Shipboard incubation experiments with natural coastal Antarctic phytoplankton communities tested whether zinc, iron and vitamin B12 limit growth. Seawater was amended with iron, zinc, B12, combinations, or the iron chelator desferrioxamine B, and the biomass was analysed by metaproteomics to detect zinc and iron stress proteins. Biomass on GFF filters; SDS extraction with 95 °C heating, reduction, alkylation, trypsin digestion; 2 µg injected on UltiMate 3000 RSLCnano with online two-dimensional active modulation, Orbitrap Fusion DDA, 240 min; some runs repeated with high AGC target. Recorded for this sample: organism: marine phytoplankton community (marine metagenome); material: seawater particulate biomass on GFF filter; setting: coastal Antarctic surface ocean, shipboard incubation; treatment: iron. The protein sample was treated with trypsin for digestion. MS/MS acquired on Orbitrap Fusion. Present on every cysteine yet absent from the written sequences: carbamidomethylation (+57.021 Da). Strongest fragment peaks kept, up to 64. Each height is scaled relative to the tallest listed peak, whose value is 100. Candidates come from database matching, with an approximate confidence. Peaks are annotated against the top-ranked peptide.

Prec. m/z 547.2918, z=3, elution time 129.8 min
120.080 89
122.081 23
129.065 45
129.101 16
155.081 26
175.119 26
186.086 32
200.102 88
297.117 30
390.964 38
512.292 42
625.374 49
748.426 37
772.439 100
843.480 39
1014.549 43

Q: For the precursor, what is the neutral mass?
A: Neutral mass = 3 × (m/z − 1.00728) = 1638.854 Da.

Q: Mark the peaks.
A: 120.080: Imm-F; 129.065: b2; 175.119: y1; 186.086: int QG; 200.102: b3; 512.292: y4; 625.374: y5; 772.439: y6; 843.480: y7; 1014.549: y9

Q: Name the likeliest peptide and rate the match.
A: GAAQGAGLGNAFLSHIR
Certainty: secure, 99%

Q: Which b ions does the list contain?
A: b2 and b3.

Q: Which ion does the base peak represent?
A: m/z 772.439 corresponds to y6, i.e. the last 6 residues (FLSHIR), charge 1+.